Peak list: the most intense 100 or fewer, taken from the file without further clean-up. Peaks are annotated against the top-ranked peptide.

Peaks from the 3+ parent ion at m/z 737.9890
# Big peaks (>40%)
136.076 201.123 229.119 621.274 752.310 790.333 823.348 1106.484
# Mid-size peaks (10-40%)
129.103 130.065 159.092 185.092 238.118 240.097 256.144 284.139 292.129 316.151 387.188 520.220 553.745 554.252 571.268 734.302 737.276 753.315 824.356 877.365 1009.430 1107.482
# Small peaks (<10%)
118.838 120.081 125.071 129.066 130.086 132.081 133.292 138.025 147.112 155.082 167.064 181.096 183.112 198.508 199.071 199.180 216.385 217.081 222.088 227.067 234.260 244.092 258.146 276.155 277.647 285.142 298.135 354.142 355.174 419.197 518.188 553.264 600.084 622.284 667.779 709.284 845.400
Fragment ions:
mz,ion
147.112,y1
276.155,y2
520.220,y4
621.274,y5
752.310,y6
823.348,y7
1009.430,y8
1106.484,y9
553.745,y9²⁺
229.119,b2
316.151,b3
571.268,b6
129.103,y1-H2O
130.086,y1-NH3
258.146,y2-H2O
387.188,y3-H2O
734.302,y6-H2O
298.135,b3-H2O
553.264,b6-H2O
201.123,a2
155.082,int(PG)
185.092,int(SP)
199.071,int(ES-H2O)
217.081,int(ES)
244.092,int(QD)
256.144,int(PW-CO)
284.139,int(PW)
292.129,int(YQ)
355.174,int(PWA)
136.076,imm Y
159.092,imm W
285.142,int(PW) M+1
554.252,y9²⁺ M+1
622.284,y5 M+1
753.315,y6 M+1
824.356,y7 M+1
1107.482,y9 M+1
Leading candidate: VESPGTYQQDPWAMTDEEK via the M+1 peak, 0.90
Mods: none; Monoisotopic mass: 2209.9474 Da; Explained intensity: 76%; Taxon: Homo sapiens; Measured neutral mass: 2210.945 Da (M+1 peak)

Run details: The sample originates from Homo sapiens. Digestion was done with trypsin. Fragmentation technique: HCD.